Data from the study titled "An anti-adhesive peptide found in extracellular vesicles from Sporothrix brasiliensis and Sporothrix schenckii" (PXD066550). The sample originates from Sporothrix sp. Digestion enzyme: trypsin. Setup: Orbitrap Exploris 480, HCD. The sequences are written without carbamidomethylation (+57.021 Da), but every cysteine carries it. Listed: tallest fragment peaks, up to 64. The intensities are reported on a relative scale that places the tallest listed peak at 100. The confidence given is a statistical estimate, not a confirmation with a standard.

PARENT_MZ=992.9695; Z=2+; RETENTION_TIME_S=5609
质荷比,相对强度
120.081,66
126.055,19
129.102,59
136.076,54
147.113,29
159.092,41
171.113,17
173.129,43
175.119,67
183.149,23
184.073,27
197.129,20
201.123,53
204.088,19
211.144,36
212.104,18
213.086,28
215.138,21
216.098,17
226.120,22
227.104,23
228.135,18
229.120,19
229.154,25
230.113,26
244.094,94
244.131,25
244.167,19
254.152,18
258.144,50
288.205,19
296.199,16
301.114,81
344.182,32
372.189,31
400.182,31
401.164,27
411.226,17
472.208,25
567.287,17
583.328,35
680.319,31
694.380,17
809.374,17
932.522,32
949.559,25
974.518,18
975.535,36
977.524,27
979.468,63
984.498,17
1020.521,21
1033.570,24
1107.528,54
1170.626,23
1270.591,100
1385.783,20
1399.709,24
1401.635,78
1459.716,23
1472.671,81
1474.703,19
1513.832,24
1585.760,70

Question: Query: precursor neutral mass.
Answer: The calculation (m/z − 1.00728) × 2 returns 1983.924 Da.

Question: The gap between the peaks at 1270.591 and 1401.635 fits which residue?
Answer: For a gap of 131.044, the match is methionine (M), with residue mass 131.040.

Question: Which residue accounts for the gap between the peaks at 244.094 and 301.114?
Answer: The spacing of 57.020 matches glycine (G), whose residue mass is 57.021.

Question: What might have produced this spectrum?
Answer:
1. NEGVLAMYQGLESTMWR: 99%

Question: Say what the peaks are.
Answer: 175.119 [y1]; 680.319 [y5]; 809.374 [y6]; 979.468 [y8]; 1107.528 [y9]; 1270.591 [y10]; 1401.635 [y11]; 1472.671 [y12]; 1585.760 [y13]; 244.094 [b2]; 301.114 [b3]; 400.182 [b4]; 216.098 [a2]; 372.189 [a4]; 171.113 [int GL]; 136.076 [immonium Y]; 159.092 [immonium W]

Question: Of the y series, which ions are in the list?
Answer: y1, y5, y6, y8, y9, y10, y11, y12 and y13.

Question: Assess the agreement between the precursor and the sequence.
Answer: Theory gives m/z 992.9664; the error is then +3.1 ppm.

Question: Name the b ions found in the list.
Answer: b2, b3 and b4.

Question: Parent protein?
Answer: Solute carrier family 25 (Mitochondrial 2-oxodicarboxylate transporter), member 21 (SEUCBS140593_004252, A0ABP0BLN5, Sporothrix eucalyptigena), residues 158 to 174.